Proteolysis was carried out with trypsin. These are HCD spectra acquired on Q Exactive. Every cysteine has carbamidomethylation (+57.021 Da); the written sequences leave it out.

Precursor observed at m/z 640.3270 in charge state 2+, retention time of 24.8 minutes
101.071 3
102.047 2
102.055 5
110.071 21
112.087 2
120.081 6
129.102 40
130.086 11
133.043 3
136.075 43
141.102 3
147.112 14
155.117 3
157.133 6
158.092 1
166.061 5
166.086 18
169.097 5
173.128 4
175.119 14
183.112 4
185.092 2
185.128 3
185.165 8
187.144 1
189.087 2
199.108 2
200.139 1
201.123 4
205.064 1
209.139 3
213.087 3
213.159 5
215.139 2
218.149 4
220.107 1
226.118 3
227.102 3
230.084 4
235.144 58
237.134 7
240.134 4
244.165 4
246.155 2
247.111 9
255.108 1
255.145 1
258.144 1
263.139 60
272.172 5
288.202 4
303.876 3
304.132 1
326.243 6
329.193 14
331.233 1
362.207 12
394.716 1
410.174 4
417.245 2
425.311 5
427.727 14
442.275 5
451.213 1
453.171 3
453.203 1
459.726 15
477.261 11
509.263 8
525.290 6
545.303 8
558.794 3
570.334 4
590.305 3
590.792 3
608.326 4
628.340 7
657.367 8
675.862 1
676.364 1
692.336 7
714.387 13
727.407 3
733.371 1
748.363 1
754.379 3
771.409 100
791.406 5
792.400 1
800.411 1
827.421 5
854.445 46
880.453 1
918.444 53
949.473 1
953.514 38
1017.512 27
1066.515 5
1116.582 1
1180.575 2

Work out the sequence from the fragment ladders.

Precursor (2+) at m/z 640.3270: neutral mass 1278.639 Da.

y series, read from the C-terminus, starting from water plus a proton (19.018):
y1 175.119: +156.101 = R
y2 272.172: +97.053 = P
y3 329.193: +57.021 = G
y4 442.275: +113.082 = L/I
y5 570.334: +128.059 = Q
y6 657.367: +87.033 = S
y7 714.387: +57.020 = G
y8 771.409: +57.022 = G
y9 918.444: +147.035 = M(+15.99)
y10 1017.512: +99.068 = V
y11 1180.575: +163.063 = Y
From the last y ion up to MH+: 99.07 = V

b series (read from the N-terminus; start 1.007, a proton):
b2 263.139: +262.132 = a gap, perhaps V + Y
b3 362.207: +99.068 = V

The match is VYVM[Oxidation]GGSQLGPR (calculated mass 1278.639 Da). Telling L from I takes more than these masses.

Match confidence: 99%
Explained peaks: 101.071 immonium Q, 112.087 immonium R-NH3, 136.075 immonium Y, 158.092 y1-NH3, 175.119 y1, 205.064 M[Oxidation]G internal, 235.144 a2, 247.111 VM[Oxidation] internal, 255.145 y2-NH3, 263.139 b2, 272.172 y2, 304.132 VM[Oxidation]G internal, 329.193 y3, 362.207 b3, 410.174 YVM[Oxidation] internal, 427.727 y9-CH4SO^2+, 442.275 y4, 451.213 y9-NH3^2+, 459.726 y9^2+, 477.261 y10-CH4SO^2+, 509.263 y10^2+, 558.794 y11-CH4SO^2+, 570.334 y5, 590.792 y11^2+, 608.326 parent-CH4SO^2+, 657.367 y6, 714.387 y7, 754.379 y8-NH3, 771.409 y8, 854.445 y9-CH4SO, 918.444 y9, 953.514 y10-CH4SO, 1017.512 y10, 1116.582 y11-CH4SO, 1180.575 y11